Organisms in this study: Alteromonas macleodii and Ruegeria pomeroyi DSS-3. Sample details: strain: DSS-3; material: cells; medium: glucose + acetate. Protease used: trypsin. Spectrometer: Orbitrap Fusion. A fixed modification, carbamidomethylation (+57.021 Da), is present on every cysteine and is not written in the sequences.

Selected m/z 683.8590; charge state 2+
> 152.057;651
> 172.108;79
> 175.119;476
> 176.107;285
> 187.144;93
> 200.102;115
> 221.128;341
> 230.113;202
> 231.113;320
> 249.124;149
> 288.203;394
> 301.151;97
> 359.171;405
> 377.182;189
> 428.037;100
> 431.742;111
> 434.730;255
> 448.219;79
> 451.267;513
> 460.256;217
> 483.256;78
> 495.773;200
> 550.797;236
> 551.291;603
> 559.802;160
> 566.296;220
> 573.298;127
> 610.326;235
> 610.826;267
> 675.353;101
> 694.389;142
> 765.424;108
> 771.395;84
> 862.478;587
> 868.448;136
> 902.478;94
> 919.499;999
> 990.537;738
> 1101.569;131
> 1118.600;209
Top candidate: FTQAGPAKDYIR
Confidence: very strong
Mods: none
Molecular formula: C62H95N17O18
Precursor mass error: -0.5 ppm
Matched intensity: 83%
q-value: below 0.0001
Protein match: Phosphoribosylamine--glycine ligase (purD, Q5LTR8)
Position in protein: 123-134
Precursor neutral mass: 1365.703 Da
Explained peaks:
int(QA-CO): 172.108
y1+: 175.119
int(QA): 200.102
a2+: 221.128
int(TQ): 230.113
b2-H2O+: 231.113
b2+: 249.124
y2+: 288.203
int(TQA): 301.151
b3-H2O+: 359.171
b3+: 377.182
y7++: 431.742
b4+: 448.219
y3+: 451.267
y8++: 460.256
y9++: 495.773
y10-H2O++: 550.797
y10-NH3++: 551.291
y10++: 559.802
y4+: 566.296
y11++: 610.326
y11++ isotope: 610.826
p-NH3++: 675.353
y5+: 694.389
y6+: 765.424
y7+: 862.478
y8-NH3+: 902.478
y8+: 919.499
y9+: 990.537
y10-NH3+: 1101.569
y10+: 1118.600